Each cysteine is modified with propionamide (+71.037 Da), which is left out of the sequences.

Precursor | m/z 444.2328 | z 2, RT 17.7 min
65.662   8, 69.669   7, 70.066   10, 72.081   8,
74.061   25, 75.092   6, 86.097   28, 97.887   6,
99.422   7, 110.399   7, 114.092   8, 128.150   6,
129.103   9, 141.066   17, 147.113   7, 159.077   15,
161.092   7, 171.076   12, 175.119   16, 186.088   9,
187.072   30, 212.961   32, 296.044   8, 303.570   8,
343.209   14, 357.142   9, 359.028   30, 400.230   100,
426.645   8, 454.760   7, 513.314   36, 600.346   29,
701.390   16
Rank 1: ADTSLGPAR
Confidence in the match: confident
Mods: none
Theoretical neutral mass: 886.4508 Da
Precursor error: +0.2 ppm
Matched intensity: 60%
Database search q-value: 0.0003
Protein: Peptide-methionine (R)-S-oxide reductase (MSRB2, F1MGJ1)
Order not shown by the fragments: A1-D2, P7-A8
Peak annotations:
* 70.066 = imm. P
* 74.061 = imm. T
* 86.097 = imm. L/I
* 159.077 = a(2)
* 175.119 = y(1)
* 187.072 = b(2)
* 343.209 = y(3)
* 357.142 = b(4)-H2O
* 400.230 = y(4)
* 513.314 = y(5)
* 600.346 = y(6)
* 701.390 = y(7)

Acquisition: The sample was prepared from Bos taurus. Experimental condition: strain: German Holstein; material: kidney cortex and medulla; medium: total mixed ration, 15% crude protein. Peptides were generated by digestion with trypsin. The instrument in this experiment was Q Exactive HF.